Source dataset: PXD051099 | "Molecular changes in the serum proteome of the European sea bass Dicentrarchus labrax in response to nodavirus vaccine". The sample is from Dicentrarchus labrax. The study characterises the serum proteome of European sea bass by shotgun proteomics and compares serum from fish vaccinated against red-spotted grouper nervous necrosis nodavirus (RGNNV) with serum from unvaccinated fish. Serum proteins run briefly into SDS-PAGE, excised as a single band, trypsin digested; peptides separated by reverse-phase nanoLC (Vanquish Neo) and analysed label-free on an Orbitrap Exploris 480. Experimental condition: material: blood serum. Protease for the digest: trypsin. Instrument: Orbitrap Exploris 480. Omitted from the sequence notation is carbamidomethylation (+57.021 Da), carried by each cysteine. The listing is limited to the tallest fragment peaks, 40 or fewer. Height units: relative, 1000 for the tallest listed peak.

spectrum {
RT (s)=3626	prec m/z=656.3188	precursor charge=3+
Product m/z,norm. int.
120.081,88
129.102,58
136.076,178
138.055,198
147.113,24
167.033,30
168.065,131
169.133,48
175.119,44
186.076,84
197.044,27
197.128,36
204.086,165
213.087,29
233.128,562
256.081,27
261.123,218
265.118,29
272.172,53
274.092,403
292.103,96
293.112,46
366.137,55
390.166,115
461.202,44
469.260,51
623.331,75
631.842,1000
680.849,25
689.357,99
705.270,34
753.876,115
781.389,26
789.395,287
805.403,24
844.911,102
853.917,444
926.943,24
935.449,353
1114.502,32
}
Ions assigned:
136.076  Y immonium
169.133  internal PV-CO
175.119  y1
197.128  internal PV
213.087  internal DP
233.128  a2
261.123  b2
265.118  internal YE-CO
272.172  y2
293.112  internal YE
390.166  b3
461.202  b4
469.260  y7 2+
623.331  y10-NH3 2+
631.842  y10 2+
680.849  y11-NH3 2+
689.357  y11 2+
705.270  b6
753.876  y12 2+
789.395  y13 2+
844.911  y14-H2O 2+
853.917  y14 2+
926.943  y15-NH3 2+
935.449  y15 2+
Leading candidate: PYEAEDPVECLHVRPR (99%)
Chemical formula: C85H131N25O27S
Monoisotopic mass: 1965.9367 Da
Mass error: -1.1 ppm
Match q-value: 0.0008
Protein match: Alpha-2-macroglobulin (LOC127362165, A0A8P4G730)
Residues: 642-657
Species: Dicentrarchus labrax
Precursor neutral mass: 1965.935 Da
Cleavage: one end was not made by the enzyme